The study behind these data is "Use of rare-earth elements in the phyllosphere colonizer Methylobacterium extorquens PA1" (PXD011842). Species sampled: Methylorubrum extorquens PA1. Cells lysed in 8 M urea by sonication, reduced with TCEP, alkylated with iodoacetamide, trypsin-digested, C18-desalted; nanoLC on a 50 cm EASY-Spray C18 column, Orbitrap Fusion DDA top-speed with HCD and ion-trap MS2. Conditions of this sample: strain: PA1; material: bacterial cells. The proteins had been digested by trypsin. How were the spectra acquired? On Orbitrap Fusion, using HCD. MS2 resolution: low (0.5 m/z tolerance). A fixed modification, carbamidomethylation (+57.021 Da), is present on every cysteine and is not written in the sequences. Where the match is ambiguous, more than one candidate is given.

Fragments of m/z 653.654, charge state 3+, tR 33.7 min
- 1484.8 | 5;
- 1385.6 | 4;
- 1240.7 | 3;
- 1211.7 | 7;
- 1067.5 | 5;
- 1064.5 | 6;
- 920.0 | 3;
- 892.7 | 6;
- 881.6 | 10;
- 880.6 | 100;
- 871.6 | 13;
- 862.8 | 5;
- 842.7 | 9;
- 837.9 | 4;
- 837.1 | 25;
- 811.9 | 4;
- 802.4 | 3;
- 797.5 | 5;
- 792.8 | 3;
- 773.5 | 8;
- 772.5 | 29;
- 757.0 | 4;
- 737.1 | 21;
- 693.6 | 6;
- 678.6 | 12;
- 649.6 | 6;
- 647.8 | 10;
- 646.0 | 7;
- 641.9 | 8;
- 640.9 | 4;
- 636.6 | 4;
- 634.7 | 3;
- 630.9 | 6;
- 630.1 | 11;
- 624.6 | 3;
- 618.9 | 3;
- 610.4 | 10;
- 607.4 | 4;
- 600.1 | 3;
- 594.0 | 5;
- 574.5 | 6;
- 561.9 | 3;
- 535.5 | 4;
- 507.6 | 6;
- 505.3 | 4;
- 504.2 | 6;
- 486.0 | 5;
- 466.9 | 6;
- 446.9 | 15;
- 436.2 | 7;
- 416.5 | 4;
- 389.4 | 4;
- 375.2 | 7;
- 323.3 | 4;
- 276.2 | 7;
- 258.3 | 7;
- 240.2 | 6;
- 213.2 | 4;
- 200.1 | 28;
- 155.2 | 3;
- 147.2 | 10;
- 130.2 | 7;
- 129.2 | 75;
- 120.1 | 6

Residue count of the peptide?
18 residues long.

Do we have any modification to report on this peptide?
No reportable modification.

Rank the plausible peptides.
AKSEASSSFGDDRVFVEK (almost certain)

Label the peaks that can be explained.
y1+ +K = 147.2 | y2+ +E = 276.2 | y3+ +V = 375.2 | y6++ +RVF = 389.4 | y7+ +D = 892.7 | y9+ +GD = 1064.5 | y10+ +F = 1211.7 | y12+ +SS = 1385.6 | y12++ = 693.6 | y13++ +S = 737.1 | y14++ +A = 772.5 | y15++ +E = 837.1 | y16++ +S = 880.6 | y17+++ +K = 630.1 | b2+ +AK = 200.1 | b6+ = 574.5 | b11+ = 1067.5 | b16++ = 842.7 | y1-H2O+ = 129.2 | y2-H2O+ = 258.3 | y11-H2O++ = 640.9 | y16-H2O++ = 871.6 | y7++ or b13+++ = 446.9 | p-H2O+++ = 647.8 | imm F = 120.1

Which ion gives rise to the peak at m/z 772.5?
Ion y14++ is the peak at m/z 772.5: the last 14 residues (ASSSFGDDRVFVEK), charge 2+.

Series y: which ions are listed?
y1, y2, y3, y6, y7, y9, y10, y12, y13, y14, y15, y16 and y17.

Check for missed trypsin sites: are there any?
Uncut after K2 and R13; total 2.